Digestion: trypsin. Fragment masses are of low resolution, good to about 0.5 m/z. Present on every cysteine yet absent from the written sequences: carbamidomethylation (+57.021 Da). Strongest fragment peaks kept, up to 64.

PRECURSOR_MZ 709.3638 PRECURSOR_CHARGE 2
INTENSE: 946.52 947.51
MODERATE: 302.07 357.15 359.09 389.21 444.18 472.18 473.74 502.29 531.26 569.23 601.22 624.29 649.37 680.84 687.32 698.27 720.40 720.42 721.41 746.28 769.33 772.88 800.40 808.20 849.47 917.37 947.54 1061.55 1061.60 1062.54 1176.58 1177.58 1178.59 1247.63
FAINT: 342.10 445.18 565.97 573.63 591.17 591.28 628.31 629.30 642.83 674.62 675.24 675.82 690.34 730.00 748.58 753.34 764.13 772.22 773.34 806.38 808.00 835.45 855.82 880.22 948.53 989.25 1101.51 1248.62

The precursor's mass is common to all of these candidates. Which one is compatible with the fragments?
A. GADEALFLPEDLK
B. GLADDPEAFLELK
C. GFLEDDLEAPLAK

B, which is GLADDPEAFLELK.

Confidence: high, 99%
Peak assignments:
- 357.15: b4+
- 389.21: y3+
- 444.18: a5+
- 472.18: b5+
- 473.74: y8++
- 502.29: y4+
- 531.26: y9++
- 569.23: b6+
- 624.29: y11++
- 649.37: y5+
- 680.84: y12++
- 698.27: b7+
- 720.40: y6+
- 769.33: b8+
- 849.47: y7+
- 946.52: y8+
- 947.51: y8+ isotope
- 1061.55: y9+
- 1176.58: y10+
- 1177.58: y10+ isotope
- 1247.63: y11+
- 1248.62: y11+ isotope